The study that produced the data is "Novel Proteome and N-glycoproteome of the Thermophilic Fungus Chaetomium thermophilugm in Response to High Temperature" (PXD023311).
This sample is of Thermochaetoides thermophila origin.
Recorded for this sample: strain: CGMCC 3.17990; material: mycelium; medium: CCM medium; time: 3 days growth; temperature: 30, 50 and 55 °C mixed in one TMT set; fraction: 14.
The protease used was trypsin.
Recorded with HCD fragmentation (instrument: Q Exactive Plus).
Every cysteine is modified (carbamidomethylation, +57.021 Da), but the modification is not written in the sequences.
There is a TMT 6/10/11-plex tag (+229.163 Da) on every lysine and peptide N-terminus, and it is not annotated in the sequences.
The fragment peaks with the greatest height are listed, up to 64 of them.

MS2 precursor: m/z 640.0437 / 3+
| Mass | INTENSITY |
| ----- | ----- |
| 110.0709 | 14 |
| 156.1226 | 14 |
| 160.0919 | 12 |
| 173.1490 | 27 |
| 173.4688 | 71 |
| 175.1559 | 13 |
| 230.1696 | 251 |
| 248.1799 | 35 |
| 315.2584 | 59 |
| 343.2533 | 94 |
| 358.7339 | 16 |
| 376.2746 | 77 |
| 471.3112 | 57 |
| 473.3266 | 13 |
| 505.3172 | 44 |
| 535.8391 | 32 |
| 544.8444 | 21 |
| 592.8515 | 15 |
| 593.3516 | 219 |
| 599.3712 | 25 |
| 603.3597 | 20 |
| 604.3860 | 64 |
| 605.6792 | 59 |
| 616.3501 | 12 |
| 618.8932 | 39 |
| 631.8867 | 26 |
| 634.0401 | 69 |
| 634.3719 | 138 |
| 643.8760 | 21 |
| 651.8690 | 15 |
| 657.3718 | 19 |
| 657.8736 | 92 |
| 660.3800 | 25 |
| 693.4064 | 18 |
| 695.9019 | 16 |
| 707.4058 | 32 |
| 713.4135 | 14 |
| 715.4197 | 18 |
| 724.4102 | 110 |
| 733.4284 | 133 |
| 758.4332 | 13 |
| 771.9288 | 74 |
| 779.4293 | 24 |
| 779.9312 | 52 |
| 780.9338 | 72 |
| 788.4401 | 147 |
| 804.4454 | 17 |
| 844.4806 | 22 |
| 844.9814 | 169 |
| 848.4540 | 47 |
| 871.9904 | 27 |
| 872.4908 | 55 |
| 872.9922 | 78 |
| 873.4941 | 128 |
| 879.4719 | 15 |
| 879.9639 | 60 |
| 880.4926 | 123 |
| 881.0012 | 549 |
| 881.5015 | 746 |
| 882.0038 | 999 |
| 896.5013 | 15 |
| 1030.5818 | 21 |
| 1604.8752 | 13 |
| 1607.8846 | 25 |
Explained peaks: 230.1696 [tag ion], 593.3516 [b7++], 788.4401 [y10++], 634.3719 [precursor-NH3+++], 733.4284 [y4], 724.4102 [y9++], 343.2533 [b1], 657.8736 [b8++], 376.2746 [y1], 771.9288 [b10++], 634.0401 [precursor-H2O+++], 604.3860 [y3], 315.2584 [a1], 471.3112 [b2], 779.9312 [y10-NH3++], 848.4540 [y5], 505.3172 [y2], 535.8391 [b6++], 707.4058 [b9++], 660.3800 [y7++], 599.3712 [b4], 779.4293 [y10-H2O++], 603.3597 [y6++], 715.4197 [y4-H2O], 695.9019 [y8++], 651.8690 [y7-NH3++], 713.4135 [b5]
Match: LQGANKDEVEK
Certainty: 0.99
Calculated mass: 1917.1140 Da | Error: -2.5 ppm | Explained intensity: 35% | Backbone bonds with an ion: 10 of 10 | Protein match: Uncharacterized protein (CTHT_0011900, G0S106) | Location: 516-526